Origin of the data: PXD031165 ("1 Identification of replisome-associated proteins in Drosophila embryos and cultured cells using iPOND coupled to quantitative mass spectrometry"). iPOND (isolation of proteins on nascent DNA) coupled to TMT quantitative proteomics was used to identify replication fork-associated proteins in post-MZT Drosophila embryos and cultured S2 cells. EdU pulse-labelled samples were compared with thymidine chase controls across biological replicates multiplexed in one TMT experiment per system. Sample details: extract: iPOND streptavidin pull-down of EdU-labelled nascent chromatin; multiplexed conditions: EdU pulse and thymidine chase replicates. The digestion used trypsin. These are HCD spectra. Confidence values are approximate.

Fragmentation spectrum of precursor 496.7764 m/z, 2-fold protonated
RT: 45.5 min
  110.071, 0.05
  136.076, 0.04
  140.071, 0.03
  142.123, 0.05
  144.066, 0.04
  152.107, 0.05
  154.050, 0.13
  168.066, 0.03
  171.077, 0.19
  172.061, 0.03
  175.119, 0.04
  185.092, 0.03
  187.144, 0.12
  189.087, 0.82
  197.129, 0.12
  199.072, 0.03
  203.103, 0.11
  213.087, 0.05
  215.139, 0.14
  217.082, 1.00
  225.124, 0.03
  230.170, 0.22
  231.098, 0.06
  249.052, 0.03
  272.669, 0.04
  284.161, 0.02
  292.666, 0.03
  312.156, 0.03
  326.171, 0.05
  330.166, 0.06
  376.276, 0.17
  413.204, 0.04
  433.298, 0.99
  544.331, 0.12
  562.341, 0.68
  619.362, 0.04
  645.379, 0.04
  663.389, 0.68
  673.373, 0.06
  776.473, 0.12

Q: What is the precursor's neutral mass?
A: Evaluating 2 × (m/z − 1.00728) gives 991.538 Da.

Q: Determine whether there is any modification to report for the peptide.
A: Affirmative: a TMT 6/10/11-plex tag on K7.

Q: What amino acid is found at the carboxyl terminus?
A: That is lysine (K).

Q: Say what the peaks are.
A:
y1: 376.276
y2: 433.298
y3: 562.341
y4: 663.389
y5: 776.473
b2: 217.082
b3: 330.166
y3-H2O: 544.331
y4-H2O: 645.379
b2-H2O: 199.072
b3-H2O: 312.156
b4-H2O: 413.204
a2: 189.087
int LT-CO: 187.144
int LT-H2O: 197.129
int TE-CO: 203.103
int TE-H2O: 213.087
int LT: 215.139
int TE: 231.098
tag ion: 230.170

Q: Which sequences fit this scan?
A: SELTEGK[TMT6plex] (prob. 99%)